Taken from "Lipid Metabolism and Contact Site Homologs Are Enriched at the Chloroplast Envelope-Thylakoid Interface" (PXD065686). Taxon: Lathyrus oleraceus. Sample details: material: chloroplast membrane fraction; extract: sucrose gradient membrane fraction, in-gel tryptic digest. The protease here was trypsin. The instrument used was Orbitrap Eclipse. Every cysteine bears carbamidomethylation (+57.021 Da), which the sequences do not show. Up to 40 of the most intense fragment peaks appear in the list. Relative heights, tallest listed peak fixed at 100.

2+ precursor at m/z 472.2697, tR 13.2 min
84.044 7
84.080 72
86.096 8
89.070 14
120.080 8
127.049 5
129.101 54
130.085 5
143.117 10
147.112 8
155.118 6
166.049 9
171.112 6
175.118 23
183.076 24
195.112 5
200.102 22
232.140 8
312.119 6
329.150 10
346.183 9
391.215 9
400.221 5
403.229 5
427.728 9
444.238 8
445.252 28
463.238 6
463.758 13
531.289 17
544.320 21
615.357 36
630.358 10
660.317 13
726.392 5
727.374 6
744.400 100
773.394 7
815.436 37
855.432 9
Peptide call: KANVQLDR (0.99)
Modified residues: none
Formula: C39H70N14O13
Calculated monoisotopic mass: 942.5247 Da
Matched intensity: 46%
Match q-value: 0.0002
Organism: Pisum sativum
Observed mass: 942.525 Da
Stretches of unproven order: L6-D7
Identified fragments:
84.044 → immonium Q-NH3
84.080 → immonium K-NH3
86.096 → immonium L/I
175.118 → y1+
403.229 → y3+
463.758 → prec-NH3++
531.289 → y4+
630.358 → y5+
726.392 → y6-H2O+
727.374 → y6-NH3+
744.400 → y6+
815.436 → y7+